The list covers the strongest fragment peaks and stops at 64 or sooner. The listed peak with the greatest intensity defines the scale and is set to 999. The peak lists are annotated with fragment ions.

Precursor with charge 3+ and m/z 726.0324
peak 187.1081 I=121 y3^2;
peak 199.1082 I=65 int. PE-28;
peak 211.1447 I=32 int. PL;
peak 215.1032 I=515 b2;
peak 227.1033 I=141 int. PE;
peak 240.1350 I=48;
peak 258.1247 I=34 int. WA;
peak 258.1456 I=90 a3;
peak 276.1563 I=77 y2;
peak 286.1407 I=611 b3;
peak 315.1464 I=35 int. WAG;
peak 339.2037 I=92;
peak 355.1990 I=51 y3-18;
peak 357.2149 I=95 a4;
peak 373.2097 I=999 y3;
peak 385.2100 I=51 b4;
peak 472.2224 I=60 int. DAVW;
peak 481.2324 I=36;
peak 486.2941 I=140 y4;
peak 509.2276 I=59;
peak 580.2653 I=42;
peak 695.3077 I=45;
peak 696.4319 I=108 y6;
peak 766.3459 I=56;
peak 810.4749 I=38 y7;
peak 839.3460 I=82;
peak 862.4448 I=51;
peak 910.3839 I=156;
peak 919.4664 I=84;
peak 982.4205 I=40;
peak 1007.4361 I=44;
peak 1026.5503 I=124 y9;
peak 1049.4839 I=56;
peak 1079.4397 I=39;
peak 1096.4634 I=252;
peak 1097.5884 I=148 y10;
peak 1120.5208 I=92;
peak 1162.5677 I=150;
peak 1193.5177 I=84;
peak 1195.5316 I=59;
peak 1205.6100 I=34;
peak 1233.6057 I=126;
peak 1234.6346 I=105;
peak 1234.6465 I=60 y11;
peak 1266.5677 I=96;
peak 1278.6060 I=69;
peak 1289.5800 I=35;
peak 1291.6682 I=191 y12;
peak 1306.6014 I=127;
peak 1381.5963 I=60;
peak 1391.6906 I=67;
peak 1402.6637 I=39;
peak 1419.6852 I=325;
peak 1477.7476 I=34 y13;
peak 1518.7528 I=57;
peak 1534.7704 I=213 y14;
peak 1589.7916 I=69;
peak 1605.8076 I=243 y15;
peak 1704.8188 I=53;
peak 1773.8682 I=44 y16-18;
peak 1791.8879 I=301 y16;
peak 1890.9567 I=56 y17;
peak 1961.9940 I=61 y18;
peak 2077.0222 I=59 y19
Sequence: VDAVWAGWGHASENPLLPEK
Confidence: 99%
Not ruled out: none
Modified residues: none | Molecular formula: C100H146N26O29 | Error: +0.2 ppm | Share of listed intensity explained: 63% | Bond coverage: 16 of 19 | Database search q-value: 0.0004 | Cleavage: one end was not made by the enzyme

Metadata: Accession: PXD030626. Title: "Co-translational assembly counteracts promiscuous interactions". In terms of species, the sample is from Saccharomyces cerevisiae. Recorded for this sample: material: affinity pull-down eluate. Proteolytic enzyme: trypsin. Tandem mass spectra were obtained on Orbitrap Fusion Lumos. The software merged each recognised isotope cluster into one peak at charge 1.